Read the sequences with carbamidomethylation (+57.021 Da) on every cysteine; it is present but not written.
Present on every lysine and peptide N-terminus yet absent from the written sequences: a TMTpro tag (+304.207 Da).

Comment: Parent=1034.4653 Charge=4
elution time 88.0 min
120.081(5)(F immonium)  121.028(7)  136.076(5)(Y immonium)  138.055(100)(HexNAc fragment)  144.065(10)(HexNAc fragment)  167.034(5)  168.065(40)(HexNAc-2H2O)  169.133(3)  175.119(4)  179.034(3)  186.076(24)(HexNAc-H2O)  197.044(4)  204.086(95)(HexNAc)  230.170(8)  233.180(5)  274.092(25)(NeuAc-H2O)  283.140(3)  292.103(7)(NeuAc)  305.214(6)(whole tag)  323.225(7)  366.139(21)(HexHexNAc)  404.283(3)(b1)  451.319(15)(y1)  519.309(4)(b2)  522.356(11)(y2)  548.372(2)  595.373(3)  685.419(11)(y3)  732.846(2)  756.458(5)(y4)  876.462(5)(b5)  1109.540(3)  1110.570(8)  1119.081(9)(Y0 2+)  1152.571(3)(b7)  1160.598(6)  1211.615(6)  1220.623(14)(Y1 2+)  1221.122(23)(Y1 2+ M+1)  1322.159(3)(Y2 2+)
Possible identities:
1. VDLEDFENNTAYAK with an N-glycan of about 1898 Da, composition not settled (confidence 0.90)
Precursor neutral mass: 4133.832 Da

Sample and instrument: organism=Homo sapiens. Protease for the digest: trypsin. Run on Orbitrap Exploris 480, fragmented with HCD.